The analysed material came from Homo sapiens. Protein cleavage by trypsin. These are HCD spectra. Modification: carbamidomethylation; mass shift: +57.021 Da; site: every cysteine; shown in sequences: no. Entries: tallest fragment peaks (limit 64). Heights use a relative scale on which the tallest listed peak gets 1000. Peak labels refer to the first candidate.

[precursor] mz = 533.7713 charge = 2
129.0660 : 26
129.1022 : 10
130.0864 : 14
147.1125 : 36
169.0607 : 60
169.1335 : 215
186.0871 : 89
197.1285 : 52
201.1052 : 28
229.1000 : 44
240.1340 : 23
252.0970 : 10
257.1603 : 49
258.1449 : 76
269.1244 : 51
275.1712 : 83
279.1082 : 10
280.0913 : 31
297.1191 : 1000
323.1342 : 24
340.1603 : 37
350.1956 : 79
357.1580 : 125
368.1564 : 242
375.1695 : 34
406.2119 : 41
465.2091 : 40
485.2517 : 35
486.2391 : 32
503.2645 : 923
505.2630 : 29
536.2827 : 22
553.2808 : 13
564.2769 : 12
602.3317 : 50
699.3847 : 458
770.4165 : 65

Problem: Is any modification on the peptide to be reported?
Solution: Yes. To be listed: cyclisation to pyroglutamate on the N-terminus.

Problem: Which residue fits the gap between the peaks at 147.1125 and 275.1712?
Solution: They sit 128.0587 apart, and that matches glutamine (Q) (residue mass 128.0586).

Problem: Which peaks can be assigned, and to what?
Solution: 147.11 (y1); 275.17 (y2); 406.21 (y3); 503.26 (y4); 602.33 (y5); 699.38 (y6); 350.20 (y6^2+); 770.42 (y7); 169.06 (b2); 297.12 (b3); 368.16 (b4); 465.21 (b5); 564.28 (b6); 129.10 (y1-18); 130.09 (y1-17); 257.16 (y2-18); 258.14 (y2-17); 485.25 (y4-18); 486.24 (y4-17); 279.11 (b3-18); 280.09 (b3-17); 269.12 (a3); 340.16 (a4); 536.28 (a6); 169.13 (internal PV-28); 186.09 (internal GQ); 197.13 (internal PV); 201.11 (internal PM-28); 229.10 (internal PM); 357.16 (internal PMQ); 553.28 (internal PVPMQ)

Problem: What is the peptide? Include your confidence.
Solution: [-17.0265]-QGQAPVPMQK - 99%

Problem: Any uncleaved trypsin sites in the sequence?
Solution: Missed sites: 0.

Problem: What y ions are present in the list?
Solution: y1, y2, y3, y4, y5, y6 and y7.

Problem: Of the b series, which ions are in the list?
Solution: b2, b3, b4, b5 and b6.

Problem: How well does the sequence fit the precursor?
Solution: Error +0.3 ppm vs. calculated m/z 533.7711.